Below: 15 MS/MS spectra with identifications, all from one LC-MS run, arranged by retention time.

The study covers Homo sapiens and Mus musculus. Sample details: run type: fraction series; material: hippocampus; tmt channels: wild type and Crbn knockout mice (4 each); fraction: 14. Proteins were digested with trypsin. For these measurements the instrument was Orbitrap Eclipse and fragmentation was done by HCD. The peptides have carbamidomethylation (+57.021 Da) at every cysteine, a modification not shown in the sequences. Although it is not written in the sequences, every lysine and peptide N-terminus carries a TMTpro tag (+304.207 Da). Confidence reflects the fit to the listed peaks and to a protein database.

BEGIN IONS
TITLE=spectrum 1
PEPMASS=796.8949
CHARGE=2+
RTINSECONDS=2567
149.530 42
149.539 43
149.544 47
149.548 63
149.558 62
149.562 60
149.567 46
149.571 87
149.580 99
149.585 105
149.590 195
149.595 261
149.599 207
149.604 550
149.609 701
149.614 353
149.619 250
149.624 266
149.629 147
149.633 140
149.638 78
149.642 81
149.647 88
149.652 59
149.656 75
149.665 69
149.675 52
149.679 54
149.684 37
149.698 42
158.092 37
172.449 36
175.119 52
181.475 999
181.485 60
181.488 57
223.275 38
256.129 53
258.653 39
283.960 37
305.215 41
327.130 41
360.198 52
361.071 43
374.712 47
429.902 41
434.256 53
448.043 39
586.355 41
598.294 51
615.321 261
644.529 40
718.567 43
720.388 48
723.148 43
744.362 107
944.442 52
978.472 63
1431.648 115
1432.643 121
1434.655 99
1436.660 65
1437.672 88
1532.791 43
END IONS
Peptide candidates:
* EQSAEEPASAGGR, probability 90%
Modifications: only the fixed ones
Bonds covered: 7 of 12
Measured neutral mass: 1591.775 Da
Order not shown by the fragments: Q2-S3, P7-S9, A10-G12
Identified fragments: 158.092 y1-NH3 | 175.119 y1 | 305.215 cleaved tag | 360.198 y4 | 434.256 b1 | 598.294 y7-NH3 | 615.321 y7 | 720.388 b4 | 744.362 y8 | 944.442 y10 | 978.472 b6

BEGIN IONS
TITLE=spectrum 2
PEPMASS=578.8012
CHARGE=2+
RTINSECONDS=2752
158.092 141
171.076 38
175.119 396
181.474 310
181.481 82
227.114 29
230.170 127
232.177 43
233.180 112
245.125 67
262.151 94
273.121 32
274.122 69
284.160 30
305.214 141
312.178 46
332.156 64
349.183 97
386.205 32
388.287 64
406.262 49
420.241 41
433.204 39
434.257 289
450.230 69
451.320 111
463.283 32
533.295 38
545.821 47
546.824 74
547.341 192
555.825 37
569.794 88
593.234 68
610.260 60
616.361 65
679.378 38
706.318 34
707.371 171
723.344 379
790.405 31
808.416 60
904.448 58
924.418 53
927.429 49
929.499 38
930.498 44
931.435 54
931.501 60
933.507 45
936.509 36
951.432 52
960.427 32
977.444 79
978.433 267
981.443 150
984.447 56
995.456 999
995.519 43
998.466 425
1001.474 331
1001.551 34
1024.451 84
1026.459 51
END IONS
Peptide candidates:
* ELCTSSR, probability 99%
Modifications: only the fixed ones
Bonds covered: 6 of 6
Measured neutral mass: 1155.588 Da
Order not shown by the fragments: none
Identified fragments: 158.092 y1-NH3 | 175.119 y1 | 245.125 y2-NH3 | 262.151 y2 | 305.214 cleaved tag | 332.156 y3-NH3 | 349.183 y3 | 406.262 a1 | 433.204 y4-NH3 | 434.257 b1 | 450.230 y4 | 547.341 b2 | 569.794 precursor-H2O(2+) | 593.234 y5-NH3 | 610.260 y5 | 679.378 a3 | 706.318 y6-NH3 | 707.371 b3 | 723.344 y6 | 790.405 b4-H2O | 808.416 b4

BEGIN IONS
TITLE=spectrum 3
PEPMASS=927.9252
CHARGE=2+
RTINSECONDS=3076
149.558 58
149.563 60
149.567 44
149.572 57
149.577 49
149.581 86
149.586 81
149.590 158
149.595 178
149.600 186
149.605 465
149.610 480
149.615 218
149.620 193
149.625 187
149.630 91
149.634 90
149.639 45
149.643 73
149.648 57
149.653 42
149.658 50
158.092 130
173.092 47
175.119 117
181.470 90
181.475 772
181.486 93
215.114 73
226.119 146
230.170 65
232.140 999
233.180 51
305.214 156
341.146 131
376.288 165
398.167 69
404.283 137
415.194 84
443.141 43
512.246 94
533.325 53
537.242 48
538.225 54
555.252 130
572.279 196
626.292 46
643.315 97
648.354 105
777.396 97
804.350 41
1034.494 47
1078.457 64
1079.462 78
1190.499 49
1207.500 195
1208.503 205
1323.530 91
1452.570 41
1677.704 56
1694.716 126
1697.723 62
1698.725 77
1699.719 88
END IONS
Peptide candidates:
* VEDESSTCAPQDGR, probability 99%
Modifications: only the fixed ones
Bonds covered: 8 of 13
Measured neutral mass: 1853.836 Da
Order not shown by the fragments: S5-C8, P10-D12
Identified fragments: 158.092 y1-NH3 | 175.119 y1 | 215.114 y2-NH3 | 232.140 y2 | 305.214 cleaved tag | 341.146 PQD internal | 376.288 a1 | 398.167 PQDG internal | 404.283 b1 | 533.325 b2 | 555.252 y5-NH3 | 572.279 y5 | 626.292 y6-NH3 | 643.315 y6 | 648.354 b3 | 777.396 b4 | 1034.494 b7-H2O | 1078.457 y10 | 1079.462 y10 M+1 | 1207.500 y11 | 1208.503 y11 M+1

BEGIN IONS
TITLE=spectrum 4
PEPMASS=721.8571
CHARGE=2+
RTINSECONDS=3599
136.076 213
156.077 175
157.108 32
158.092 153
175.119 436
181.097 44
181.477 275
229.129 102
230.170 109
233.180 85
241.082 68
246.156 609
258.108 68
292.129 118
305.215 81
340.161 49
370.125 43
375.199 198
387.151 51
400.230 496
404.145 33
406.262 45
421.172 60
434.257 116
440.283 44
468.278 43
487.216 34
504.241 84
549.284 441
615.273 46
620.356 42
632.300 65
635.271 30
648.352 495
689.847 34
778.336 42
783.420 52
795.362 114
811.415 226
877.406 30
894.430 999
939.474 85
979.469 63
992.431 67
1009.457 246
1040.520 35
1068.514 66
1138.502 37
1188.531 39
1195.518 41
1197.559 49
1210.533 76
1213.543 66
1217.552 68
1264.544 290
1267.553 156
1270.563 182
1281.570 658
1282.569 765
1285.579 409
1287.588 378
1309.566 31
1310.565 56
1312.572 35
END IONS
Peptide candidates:
* EDVYQEEAR, probability 99%
Modifications: only the fixed ones
Bonds covered: 8 of 8
Measured neutral mass: 1441.700 Da
Order not shown by the fragments: none
Identified fragments: 136.076 imm(Y) | 157.108 y1-H2O | 158.092 y1-NH3 | 175.119 y1 | 229.129 y2-NH3 | 246.156 y2 | 258.108 QE internal | 292.129 YQ internal | 305.215 cleaved tag | 375.199 y3 | 387.151 QEE internal | 406.262 a1 | 421.172 YQE internal | 434.257 b1 | 487.216 y4-NH3 | 504.241 y4 | 549.284 b2 | 615.273 y5-NH3 | 620.356 a3 | 632.300 y5 | 648.352 b3 | 778.336 y6-NH3 | 783.420 a4 | 795.362 y6 | 811.415 b4 | 877.406 y7-NH3 | 894.430 y7 | 939.474 b5 | 992.431 y8-NH3 | 1009.457 y8 | 1040.520 a6 | 1068.514 b6 | 1197.559 b7

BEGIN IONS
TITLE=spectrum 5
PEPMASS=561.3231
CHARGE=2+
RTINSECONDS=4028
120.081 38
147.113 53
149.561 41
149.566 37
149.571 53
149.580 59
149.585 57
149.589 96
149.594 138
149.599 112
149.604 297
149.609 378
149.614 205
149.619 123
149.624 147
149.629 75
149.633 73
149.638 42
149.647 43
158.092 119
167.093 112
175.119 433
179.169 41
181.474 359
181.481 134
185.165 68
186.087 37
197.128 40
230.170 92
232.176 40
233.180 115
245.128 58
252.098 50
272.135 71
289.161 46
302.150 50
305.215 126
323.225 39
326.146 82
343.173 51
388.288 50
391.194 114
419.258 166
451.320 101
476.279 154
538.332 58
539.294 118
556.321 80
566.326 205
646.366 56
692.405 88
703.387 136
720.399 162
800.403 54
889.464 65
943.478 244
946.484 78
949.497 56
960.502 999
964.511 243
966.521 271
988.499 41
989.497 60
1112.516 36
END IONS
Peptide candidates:
* NGPFINR, probability 98%
Modifications: only the fixed ones
Bonds covered: 5 of 6
Measured neutral mass: 1120.632 Da
Order not shown by the fragments: P3-F4
Identified fragments: 120.081 imm(F) | 158.092 y1-NH3 | 175.119 y1 | 272.135 y2-NH3 | 289.161 y2 | 305.215 cleaved tag | 419.258 b1 | 476.279 b2 | 646.366 y5 | 692.405 a4 | 703.387 y6 | 720.399 b4

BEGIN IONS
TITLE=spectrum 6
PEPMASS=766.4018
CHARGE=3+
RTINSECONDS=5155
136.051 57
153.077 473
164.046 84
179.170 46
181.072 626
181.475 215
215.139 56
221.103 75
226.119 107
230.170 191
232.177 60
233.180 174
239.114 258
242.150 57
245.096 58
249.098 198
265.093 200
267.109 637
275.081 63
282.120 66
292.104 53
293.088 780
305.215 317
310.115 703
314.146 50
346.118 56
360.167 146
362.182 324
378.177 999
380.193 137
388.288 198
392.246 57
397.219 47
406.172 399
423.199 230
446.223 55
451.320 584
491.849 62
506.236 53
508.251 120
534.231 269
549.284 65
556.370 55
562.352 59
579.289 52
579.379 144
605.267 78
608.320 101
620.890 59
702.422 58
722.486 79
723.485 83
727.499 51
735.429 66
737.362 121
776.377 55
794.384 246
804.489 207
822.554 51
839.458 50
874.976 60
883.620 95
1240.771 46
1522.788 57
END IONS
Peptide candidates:
* SSEEGPM[+15.9949]LDQVPQQK, probability 90%
Modifications: oxidation on M7
Bonds covered: 7 of 14
Measured neutral mass: 2296.184 Da
Order not shown by the fragments: S2-E3, P6-V11, P12-Q13
Identified fragments: 305.215 cleaved tag | 392.246 b1 | 451.320 y1 | 562.352 y2-NH3 | 579.379 y2 | 608.320 b3 | 737.362 b4 | 776.377 b5-H2O | 794.384 b5 | 804.489 y4

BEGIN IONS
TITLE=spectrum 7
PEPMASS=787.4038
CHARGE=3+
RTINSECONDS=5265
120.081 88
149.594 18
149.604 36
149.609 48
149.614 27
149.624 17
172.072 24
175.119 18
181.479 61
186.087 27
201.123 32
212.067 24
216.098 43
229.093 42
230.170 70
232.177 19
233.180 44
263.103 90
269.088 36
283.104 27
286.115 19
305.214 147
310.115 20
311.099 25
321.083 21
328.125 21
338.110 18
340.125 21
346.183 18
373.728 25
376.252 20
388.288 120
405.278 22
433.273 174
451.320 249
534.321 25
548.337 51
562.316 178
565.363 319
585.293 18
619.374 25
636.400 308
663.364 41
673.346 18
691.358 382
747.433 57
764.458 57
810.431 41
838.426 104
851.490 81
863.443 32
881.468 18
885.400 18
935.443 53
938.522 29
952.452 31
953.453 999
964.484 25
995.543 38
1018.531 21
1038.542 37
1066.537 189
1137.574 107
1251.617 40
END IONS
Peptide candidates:
* QEEFDIANNGSSQANK, probability 99%
Modifications: only the fixed ones
Bonds covered: 15 of 15
Measured neutral mass: 2359.190 Da
Order not shown by the fragments: none
Identified fragments: 120.081 imm(F) | 172.072 NG internal | 186.087 AN internal | 216.098 SQ internal | 229.093 NN internal | 263.103 FD internal | 286.115 NNG internal | 305.214 cleaved tag | 405.278 a1 | 433.273 b1 | 451.320 y1 | 534.321 a2 | 548.337 y2-NH3 | 562.316 b2 | 565.363 y2 | 619.374 y3-NH3 | 636.400 y3 | 663.364 a3 | 673.346 b3-H2O | 691.358 b3 | 747.433 y4-NH3 | 764.458 y4 | 810.431 a4 | 838.426 b4 | 851.490 y5 | 935.443 b5-H2O | 938.522 y6 | 953.453 b5 | 995.543 y7 | 1038.542 a6 | 1066.537 b6 | 1137.574 b7 | 1251.617 b8

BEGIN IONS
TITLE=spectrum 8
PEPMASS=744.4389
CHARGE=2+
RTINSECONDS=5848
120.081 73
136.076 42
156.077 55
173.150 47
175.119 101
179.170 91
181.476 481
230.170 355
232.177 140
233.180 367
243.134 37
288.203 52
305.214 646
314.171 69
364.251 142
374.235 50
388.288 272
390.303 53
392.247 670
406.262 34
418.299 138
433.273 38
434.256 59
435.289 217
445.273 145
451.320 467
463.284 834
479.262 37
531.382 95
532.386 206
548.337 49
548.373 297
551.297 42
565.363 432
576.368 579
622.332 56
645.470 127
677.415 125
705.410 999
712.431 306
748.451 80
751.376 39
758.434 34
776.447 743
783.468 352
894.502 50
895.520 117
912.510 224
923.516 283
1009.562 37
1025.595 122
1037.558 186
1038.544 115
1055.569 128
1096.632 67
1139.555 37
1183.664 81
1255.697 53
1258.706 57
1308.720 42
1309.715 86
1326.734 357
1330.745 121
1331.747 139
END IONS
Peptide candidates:
* SAIEAFNK, probability 99%
Modifications: only the fixed ones
Bonds covered: 7 of 7
Measured neutral mass: 1486.863 Da
Order not shown by the fragments: none
Identified fragments: 120.081 imm(F) | 243.134 IE internal | 305.214 cleaved tag | 314.171 AIE internal | 364.251 a1 | 392.247 b1 | 435.289 a2 | 445.273 b2-H2O | 451.320 y1 | 463.284 b2 | 548.337 y2-NH3 | 548.373 a3 | 565.363 y2 | 576.368 b3 | 677.415 a4 | 705.410 b4 | 712.431 y3 | 748.451 a5 | 758.434 b5-H2O | 776.447 b5 | 783.468 y4 | 894.502 y5-H2O | 895.520 a6 | 912.510 y5 | 923.516 b6 | 1009.562 a7 | 1025.595 y6 | 1037.558 b7 | 1096.632 y7

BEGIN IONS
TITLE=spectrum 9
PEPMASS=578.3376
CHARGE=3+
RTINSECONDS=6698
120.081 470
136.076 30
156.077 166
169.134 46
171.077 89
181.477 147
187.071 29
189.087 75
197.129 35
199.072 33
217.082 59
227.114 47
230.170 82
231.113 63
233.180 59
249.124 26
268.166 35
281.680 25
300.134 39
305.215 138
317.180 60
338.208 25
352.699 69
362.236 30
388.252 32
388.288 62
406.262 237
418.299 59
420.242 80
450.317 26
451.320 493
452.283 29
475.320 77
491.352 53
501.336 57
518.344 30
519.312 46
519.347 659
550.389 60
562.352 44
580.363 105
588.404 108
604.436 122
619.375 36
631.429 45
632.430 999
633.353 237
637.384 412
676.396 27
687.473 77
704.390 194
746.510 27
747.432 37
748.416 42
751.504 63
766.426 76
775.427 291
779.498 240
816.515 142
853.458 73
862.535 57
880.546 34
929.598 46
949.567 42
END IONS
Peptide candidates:
* TLLFTSEGEK, probability 99%
Modifications: only the fixed ones
Bonds covered: 9 of 9
Measured neutral mass: 1731.991 Da
Order not shown by the fragments: none
Identified fragments: 120.081 imm(F) | 171.077 TS-H2O internal | 187.071 EG internal | 189.087 TS internal | 199.072 SE-H2O internal | 217.082 SE internal | 231.113 FT-H2O internal | 249.124 FT internal | 281.680 y2-H2O(2+) | 305.215 cleaved tag | 406.262 b1 | 451.320 y1 | 491.352 a2 | 501.336 b2-H2O | 519.347 b2 | 562.352 y2-H2O | 580.363 y2 | 604.436 a3 | 619.375 y3-H2O | 632.430 b3 | 637.384 y3 | 748.416 y4-H2O | 751.504 a4 | 766.426 y4 | 779.498 b4 | 853.458 y5 | 862.535 b5-H2O | 880.546 b5 | 949.567 b6-H2O

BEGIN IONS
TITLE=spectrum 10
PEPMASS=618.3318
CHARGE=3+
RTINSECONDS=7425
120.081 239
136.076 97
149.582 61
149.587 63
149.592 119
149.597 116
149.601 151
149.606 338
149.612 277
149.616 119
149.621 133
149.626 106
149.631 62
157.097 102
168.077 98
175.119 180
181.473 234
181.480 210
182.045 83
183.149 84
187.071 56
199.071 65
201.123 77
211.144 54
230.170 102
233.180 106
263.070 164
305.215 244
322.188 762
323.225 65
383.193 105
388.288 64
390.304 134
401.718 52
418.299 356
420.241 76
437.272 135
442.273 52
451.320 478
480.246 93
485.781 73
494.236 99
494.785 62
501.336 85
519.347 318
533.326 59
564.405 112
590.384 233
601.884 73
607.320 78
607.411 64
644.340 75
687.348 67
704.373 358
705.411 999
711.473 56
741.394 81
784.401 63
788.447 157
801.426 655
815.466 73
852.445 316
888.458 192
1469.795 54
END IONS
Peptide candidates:
* LTADM[+15.9949]ISPPLGDFR, probability 99%
Modifications: oxidation on M5
Bonds covered: 12 of 13
Measured neutral mass: 1851.974 Da
Order not shown by the fragments: G11-D12
Identified fragments: 120.081 imm(F) | 175.119 y1 | 183.149 PL-CO internal | 187.071 AD internal | 201.123 IS internal | 211.144 PL internal | 263.070 DM[+15.9949] internal | 305.215 cleaved tag | 322.188 y2 | 383.193 PLGD internal | 390.304 a1 | 418.299 b1 | 480.246 PPLGD internal | 494.236 y4 | 501.336 b2-H2O | 519.347 b2 | 590.384 b3 | 607.320 y5 | 687.348 y6-NH3 | 704.373 y6 | 705.411 b4 | 784.401 y7-NH3 | 788.447 b5-CH4SO | 801.426 y7 | 852.445 b5 | 888.458 y8

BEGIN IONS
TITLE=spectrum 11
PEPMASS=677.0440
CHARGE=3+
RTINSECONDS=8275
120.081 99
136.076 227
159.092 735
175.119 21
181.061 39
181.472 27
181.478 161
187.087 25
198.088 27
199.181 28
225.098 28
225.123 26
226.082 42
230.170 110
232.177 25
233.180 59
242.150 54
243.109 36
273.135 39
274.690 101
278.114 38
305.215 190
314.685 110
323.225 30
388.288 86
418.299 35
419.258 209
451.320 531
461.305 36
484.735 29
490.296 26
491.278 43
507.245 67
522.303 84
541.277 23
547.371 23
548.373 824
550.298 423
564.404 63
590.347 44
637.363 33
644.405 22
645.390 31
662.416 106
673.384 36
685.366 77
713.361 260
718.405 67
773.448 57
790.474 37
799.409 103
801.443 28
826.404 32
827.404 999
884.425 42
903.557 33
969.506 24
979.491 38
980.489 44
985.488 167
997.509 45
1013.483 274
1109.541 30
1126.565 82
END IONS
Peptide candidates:
* NMYNWLLQNPK, probability 99%
Modifications: only the fixed ones
Bonds covered: 10 of 10
Measured neutral mass: 2028.110 Da
Order not shown by the fragments: none
Identified fragments: 136.076 imm(Y) | 159.092 imm(W) | 242.150 LQ internal | 243.109 QN internal | 274.690 y2(2+) | 278.114 YN internal | 305.215 cleaved tag | 419.258 b1 | 451.320 y1 | 522.303 a2 | 548.373 y2 | 550.298 b2 | 644.405 y3-H2O | 645.390 y3-NH3 | 662.416 y3 | 685.366 a3 | 713.361 b3 | 773.448 y4-NH3 | 790.474 y4 | 799.409 a4 | 827.404 b4 | 903.557 y5 | 985.488 a5 | 1013.483 b5 | 1109.541 b6-NH3 | 1126.565 b6

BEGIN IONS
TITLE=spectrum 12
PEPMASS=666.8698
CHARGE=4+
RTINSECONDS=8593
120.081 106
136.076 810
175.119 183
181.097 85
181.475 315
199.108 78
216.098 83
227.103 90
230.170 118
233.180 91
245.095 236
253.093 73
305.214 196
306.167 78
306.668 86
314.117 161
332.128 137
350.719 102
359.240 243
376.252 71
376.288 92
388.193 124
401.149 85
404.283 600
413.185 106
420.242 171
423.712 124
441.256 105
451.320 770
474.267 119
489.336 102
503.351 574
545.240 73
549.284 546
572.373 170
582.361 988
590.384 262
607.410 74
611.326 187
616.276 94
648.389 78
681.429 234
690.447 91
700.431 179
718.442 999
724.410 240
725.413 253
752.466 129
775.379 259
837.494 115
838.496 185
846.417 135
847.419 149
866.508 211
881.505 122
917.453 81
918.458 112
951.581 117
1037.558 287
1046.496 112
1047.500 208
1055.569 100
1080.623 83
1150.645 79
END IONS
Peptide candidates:
* VVSQYSSLLSPM[+15.9949]SVNAVMK, probability 99%
Modifications: oxidation on M12
Bonds covered: 11 of 18
Measured neutral mass: 2663.450 Da
Order not shown by the fragments: L8-V14
Identified fragments: 136.076 imm(Y) | 216.098 SQ internal | 245.095 PM[+15.9949] internal | 305.214 cleaved tag | 314.117 SPM[+15.9949]-H2O internal | 332.128 SPM[+15.9949] internal | 376.288 a1 | 404.283 b1 | 451.320 y1 | 503.351 b2 | 545.240 PM[+15.9949]SVN internal | 572.373 b3-H2O | 582.361 y2 | 590.384 b3 | 616.276 PM[+15.9949]SVNA internal | 681.429 y3 | 690.447 a4 | 700.431 b4-H2O | 718.442 b4 | 752.466 y4 | 866.508 y5 | 881.505 b5 | 1037.558 b7-H2O | 1055.569 b7 | 1150.645 b8-H2O
Probably mixed in: DEPEAAELILHDALR, 3+, precursor 666.03. Ions: 175.119 y1 | 359.240 y3 | 474.267 y4 | 549.284 b2 | 611.326 y5 | 724.410 y6 | 775.379 b4 | 837.494 y7 | 846.417 b5 | 917.453 b6 | 1046.496 b7

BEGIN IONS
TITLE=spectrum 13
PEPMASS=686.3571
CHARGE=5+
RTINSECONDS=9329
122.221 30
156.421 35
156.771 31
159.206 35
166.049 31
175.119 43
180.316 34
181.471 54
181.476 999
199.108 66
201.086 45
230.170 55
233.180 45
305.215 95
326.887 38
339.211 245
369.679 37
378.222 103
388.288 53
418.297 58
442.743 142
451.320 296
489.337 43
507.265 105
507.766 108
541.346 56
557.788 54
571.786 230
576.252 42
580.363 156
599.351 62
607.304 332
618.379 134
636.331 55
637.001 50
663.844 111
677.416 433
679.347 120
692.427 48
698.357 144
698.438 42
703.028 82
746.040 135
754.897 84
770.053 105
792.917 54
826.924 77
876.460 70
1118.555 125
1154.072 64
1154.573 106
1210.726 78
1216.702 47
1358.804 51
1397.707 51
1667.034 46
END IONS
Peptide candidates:
* ALEHEEEALSLGSVHEAEAMLAEPEK, probability 98%
Modifications: only the fixed ones
Bonds covered: 16 of 25
Measured neutral mass: 3426.749 Da
Order not shown by the fragments: A1-L2, S10-H15, M20-E23
Identified fragments: 201.086 EA internal | 305.215 cleaved tag | 339.211 y3(2+) | 378.222 b4(2+) | 442.743 b5(2+) | 451.320 y1 | 489.337 b2 | 507.265 b6(2+) | 507.766 b6(2+) M+1 | 571.786 b7(2+) | 580.363 y2 | 607.304 b8(2+) | 618.379 b3 | 636.331 b15(3+) | 663.844 b9(2+) | 677.416 y3 | 679.347 b16(3+) | 698.357 b10-H2O(2+) | 703.028 b17(3+) | 746.040 b18(3+) | 754.897 b11-H2O(2+) | 826.924 b13-H2O(2+) | 876.460 b14-H2O(2+) | 1118.555 b18(2+) | 1154.072 b19(2+) | 1154.573 b19(2+) M+1

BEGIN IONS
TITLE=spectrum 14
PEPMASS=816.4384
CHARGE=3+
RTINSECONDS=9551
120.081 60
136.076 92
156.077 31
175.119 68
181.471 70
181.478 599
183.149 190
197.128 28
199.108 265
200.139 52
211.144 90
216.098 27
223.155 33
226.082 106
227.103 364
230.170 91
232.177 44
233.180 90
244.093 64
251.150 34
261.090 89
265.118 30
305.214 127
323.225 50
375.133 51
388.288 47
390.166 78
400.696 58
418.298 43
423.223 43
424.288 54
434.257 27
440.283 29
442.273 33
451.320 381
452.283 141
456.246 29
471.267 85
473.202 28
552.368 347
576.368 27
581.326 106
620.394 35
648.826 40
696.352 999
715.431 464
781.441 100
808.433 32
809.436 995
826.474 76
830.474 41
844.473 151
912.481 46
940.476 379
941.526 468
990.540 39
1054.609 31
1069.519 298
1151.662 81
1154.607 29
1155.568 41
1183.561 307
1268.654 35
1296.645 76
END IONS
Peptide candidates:
* FEDLMENLPLPEYTK, probability 99%
Modifications: only the fixed ones
Bonds covered: 14 of 14
Measured neutral mass: 2446.293 Da
Order not shown by the fragments: none
Identified fragments: 120.081 imm(F) | 136.076 imm(Y) | 183.149 LP-CO internal | 199.108 PE-CO internal | 211.144 LP internal | 216.098 EN-CO internal | 226.082 EN-H2O internal | 227.103 PE internal | 244.093 EN internal | 261.090 ME internal | 265.118 YT internal | 305.214 cleaved tag | 375.133 MEN internal | 390.166 PEY internal | 424.288 a1 | 451.320 y1 | 452.283 b1 | 471.267 y5(2+) | 552.368 y2 | 581.326 b2 | 696.352 b3 | 715.431 y3 | 781.441 a4 | 809.436 b4 | 844.473 y4 | 912.481 a5 | 940.476 b5 | 941.526 y5 | 1054.609 y6 | 1069.519 b6 | 1151.662 y7 | 1155.568 a7 | 1183.561 b7 | 1268.654 a8 | 1296.645 b8

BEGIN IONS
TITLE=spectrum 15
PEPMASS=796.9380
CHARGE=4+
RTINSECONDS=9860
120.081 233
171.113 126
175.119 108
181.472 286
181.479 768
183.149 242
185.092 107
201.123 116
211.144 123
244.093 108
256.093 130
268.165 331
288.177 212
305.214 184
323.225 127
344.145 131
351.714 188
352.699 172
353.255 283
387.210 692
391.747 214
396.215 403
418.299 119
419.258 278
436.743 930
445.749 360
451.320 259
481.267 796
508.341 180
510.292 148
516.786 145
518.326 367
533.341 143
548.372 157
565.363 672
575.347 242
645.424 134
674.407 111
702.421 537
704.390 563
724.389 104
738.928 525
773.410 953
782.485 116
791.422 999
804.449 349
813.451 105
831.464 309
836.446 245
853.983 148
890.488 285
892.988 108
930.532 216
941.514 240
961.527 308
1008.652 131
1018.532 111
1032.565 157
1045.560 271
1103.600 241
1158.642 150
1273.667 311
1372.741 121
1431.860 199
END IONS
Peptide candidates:
* NVGESVAAALSPLGIEVDIDVEHGGK, probability 99%
Modifications: only the fixed ones
Bonds covered: 22 of 25
Measured neutral mass: 3183.723 Da
Order not shown by the fragments: L10-S11, G14-E16
Identified fragments: 171.113 VA internal | 183.149 PL-CO internal | 185.092 SP internal | 201.123 LS internal | 211.144 PL internal | 268.165 PLG internal | 305.214 cleaved tag | 344.145 EVD internal | 351.714 y4(2+) | 419.258 b1 | 451.320 y1 | 508.341 y2 | 510.292 PLGIE internal | 518.326 b2 | 565.363 y3 | 575.347 b3 | 702.421 y4 | 704.390 b4 | 773.410 b5-H2O | 791.422 b5 | 813.451 y5-H2O | 831.464 y5 | 836.446 y13(2+) | 890.488 b6 | 892.988 y14(2+) | 930.532 y6 | 941.514 y15(2+) | 961.527 b7 | 1032.565 b8 | 1045.560 y7 | 1103.600 b9 | 1158.642 y8 | 1273.667 y9 | 1372.741 y10